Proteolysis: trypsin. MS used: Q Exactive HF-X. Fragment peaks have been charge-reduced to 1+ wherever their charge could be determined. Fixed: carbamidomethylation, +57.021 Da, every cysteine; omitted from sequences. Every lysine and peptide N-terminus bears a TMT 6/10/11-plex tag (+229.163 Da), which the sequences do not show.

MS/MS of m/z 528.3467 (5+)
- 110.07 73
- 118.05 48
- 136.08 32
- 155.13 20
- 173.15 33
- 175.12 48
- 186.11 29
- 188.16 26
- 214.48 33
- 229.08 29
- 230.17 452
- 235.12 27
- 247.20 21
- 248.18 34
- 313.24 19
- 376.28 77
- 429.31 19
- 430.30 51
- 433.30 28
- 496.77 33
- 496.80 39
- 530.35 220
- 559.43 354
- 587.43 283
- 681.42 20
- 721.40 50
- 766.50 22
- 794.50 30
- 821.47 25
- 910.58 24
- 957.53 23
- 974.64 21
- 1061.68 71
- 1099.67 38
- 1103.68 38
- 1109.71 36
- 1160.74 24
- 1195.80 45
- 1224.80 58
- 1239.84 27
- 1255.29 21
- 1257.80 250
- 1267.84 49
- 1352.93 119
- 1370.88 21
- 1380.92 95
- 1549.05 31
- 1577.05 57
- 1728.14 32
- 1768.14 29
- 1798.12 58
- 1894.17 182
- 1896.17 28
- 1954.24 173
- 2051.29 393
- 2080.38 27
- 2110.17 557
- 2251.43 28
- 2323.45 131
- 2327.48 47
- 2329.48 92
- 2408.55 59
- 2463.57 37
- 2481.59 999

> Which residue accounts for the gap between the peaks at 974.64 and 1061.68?
Peak-to-peak difference 87.04; matches serine (S), residue mass 87.03.

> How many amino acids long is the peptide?
14 residues in total.

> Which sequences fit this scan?
KPPEKLPVSSKPGK, probability 99%

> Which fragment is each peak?
intact tag at 230.17, y(1) at 376.28, y(2) at 433.30, y(3) at 530.35, a(1) at 559.43, b(1) at 587.43, internal PPEK at 681.42, internal PPEKL at 794.50, b(4) at 910.58, y(5) at 974.64, y(6) at 1061.68, y(7) at 1160.74, a(5) at 1239.84, y(8) at 1257.80, b(5) at 1267.84, a(6) at 1352.93, y(9) at 1370.88, b(6) at 1380.92, a(8) at 1549.05, b(8) at 1577.05, y(10) at 1728.14, y(12) at 1954.24, y(13) at 2051.29